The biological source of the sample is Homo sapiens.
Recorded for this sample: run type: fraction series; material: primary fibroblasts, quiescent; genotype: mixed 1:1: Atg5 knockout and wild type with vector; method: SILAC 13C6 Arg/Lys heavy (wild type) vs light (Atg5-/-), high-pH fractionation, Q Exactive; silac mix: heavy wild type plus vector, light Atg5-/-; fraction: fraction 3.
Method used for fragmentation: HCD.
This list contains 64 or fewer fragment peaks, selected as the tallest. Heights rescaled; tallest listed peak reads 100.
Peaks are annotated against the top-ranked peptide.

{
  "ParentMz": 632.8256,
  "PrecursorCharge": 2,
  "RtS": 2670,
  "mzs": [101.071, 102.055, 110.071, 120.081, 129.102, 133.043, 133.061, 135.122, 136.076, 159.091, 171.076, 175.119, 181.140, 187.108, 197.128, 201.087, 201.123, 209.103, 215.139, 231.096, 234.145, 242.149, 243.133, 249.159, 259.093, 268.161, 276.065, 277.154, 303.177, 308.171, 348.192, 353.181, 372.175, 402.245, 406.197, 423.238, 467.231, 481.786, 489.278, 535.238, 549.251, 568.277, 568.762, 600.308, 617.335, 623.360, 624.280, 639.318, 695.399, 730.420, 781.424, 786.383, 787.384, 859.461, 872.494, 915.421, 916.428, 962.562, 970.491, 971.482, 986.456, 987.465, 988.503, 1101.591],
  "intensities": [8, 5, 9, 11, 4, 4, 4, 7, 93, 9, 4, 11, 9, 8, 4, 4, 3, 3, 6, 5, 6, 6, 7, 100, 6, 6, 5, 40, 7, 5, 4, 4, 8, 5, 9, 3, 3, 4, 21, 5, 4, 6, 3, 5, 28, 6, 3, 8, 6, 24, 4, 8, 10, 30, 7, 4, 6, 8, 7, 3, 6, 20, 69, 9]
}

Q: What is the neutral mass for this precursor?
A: Neutral mass = 2 × (m/z − 1.00728) = 1263.637 Da.

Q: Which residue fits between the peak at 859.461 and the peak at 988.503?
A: The spacing comes out at 129.042. That corresponds to glutamate (E), residue mass 129.043.

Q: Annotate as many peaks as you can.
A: 175.119 = y1, 303.177 = y2, 402.245 = y3, 489.278 = y4, 617.335 = y5, 730.420 = y6, 859.461 = y7, 988.503 = y8, 1101.591 = y9, 277.154 = b2, 406.197 = b3, 535.238 = b4, 600.308 = y5-NH3, 970.491 = y8-H2O, 971.482 = y8-NH3, 249.159 = a2, 187.108 = internal-SV, 215.139 = internal-LE-CO, 231.096 = internal-EE-CO, 242.149 = internal-LQ, 243.133 = internal-LE, 259.093 = internal-EE, 372.175 = internal-LEE, 101.071 = Imm-Q, 102.055 = Imm-E, 136.076 = Imm-Y

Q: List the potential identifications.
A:
1. YLEELQSVQR | 0.90